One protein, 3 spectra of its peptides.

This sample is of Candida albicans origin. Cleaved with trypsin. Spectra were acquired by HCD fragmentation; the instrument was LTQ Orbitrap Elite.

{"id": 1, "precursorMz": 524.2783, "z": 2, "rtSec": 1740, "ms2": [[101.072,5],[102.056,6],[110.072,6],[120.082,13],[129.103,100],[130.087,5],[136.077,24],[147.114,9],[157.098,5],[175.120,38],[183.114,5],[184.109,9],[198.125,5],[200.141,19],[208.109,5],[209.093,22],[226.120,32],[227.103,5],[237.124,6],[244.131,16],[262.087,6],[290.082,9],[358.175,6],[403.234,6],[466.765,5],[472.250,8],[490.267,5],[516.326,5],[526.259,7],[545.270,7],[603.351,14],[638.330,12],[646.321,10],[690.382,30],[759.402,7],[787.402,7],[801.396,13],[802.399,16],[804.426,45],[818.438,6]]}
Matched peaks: 175.120 y1, 226.120 b2-H2O, 227.103 b2-NH3, 244.131 b2, 358.175 b3, 403.234 y3, 466.765 y8++, 603.351 y5, 690.382 y6, 787.402 y7-NH3, 804.426 y7
Leading candidate: DKNSSLLDR (99%)

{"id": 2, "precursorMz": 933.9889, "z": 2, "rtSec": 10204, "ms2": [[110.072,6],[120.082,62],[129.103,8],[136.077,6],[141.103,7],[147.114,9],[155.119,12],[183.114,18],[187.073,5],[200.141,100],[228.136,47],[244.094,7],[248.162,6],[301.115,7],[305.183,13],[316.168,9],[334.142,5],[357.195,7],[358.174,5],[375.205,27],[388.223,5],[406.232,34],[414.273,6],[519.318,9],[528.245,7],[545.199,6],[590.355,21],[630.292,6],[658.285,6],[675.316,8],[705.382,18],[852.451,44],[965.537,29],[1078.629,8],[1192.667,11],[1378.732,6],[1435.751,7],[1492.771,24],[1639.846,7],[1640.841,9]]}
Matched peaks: 120.082 imm(F), 129.103 y1-H2O, 147.114 y1, 187.073 int GE, 200.141 a2, 228.136 b2, 244.094 int EN, 248.162 y2, 301.115 int GEN, 305.183 y3, 334.142 int FDA, 357.195 b3-H2O, 375.205 b3, 388.223 y4-H2O, 406.232 y4, 519.318 y5, 590.355 y6, 658.285 b7-NH3, 675.316 b7, 705.382 y7, 852.451 y8, 965.537 y9, 1078.629 y10, 1192.667 y11, 1378.732 y13, 1435.751 y14, 1492.771 y15, 1639.846 y16, 1640.841 y16 isotope
Leading candidate: NLFGGGENLIFDAITGTK (99%)

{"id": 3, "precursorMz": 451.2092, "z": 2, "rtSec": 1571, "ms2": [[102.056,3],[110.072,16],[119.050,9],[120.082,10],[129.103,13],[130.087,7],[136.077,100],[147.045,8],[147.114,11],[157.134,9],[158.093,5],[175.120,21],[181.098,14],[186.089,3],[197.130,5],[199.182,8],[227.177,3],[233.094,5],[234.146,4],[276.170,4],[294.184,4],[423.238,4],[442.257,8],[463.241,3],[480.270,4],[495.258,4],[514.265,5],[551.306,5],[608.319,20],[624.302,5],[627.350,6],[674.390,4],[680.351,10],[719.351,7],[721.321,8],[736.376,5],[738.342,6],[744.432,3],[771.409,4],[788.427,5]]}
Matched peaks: 102.056 imm(E), 120.082 imm(F), 129.103 y1-H2O, 130.087 y1-NH3, 136.077 imm(Y), 147.114 y1, 276.170 y2-H2O, 294.184 y2, 495.258 y4, 624.302 y5, 721.321 y6-NH3, 738.342 y6
Leading candidate: YNESNFK (99%)

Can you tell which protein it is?
SAM complex subunit (SAM50, A0A1D8PKC1).

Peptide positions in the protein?
NLFGGGENLIFDAITGTK (179-196), DKNSSLLDR (368-376), YNESNFK (421-427).

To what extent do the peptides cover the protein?
34 of 507 residues covered (7%).